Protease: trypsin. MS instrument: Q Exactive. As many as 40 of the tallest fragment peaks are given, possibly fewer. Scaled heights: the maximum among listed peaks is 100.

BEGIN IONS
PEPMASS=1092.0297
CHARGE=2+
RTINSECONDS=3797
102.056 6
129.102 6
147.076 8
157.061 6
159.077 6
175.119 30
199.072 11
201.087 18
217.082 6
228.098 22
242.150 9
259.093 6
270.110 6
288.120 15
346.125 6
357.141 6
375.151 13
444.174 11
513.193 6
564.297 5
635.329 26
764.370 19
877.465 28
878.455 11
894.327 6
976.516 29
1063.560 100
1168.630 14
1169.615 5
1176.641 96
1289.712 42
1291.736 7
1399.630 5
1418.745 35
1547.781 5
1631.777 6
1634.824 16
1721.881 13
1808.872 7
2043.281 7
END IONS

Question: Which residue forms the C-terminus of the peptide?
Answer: Arginine, symbol R.

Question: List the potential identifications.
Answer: SSAESSSEEILSVIEAC(cam)TKR
Conf.: 99%

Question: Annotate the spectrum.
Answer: y9 1063.560; y10 1176.641; y11 1289.712; y12 1418.745; y1 175.119; y8 976.516; y7 877.465; y5 635.329; b3-H2O 228.098; y6 764.370; int AE 201.087; y14 1634.824; int SAE 288.120; b4 375.151; y15 1721.881; int ES-H2O 199.072; b5-H2O 444.174; a2 147.076; y16 1808.872; int SAE-H2O 270.110; int SEE 346.125; int EE 259.093; E immonium 102.056; int ES 217.082; b9 894.327; b2-H2O 157.061; b4-H2O 357.141; int SA 159.077; y13 1547.781; y4 564.297

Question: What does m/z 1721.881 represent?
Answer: The signal at m/z 1721.881 is annotated y15: the last 15 residues (SSEEILSVIEACTKR), charge 1+.

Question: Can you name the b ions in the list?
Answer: b4 and b9.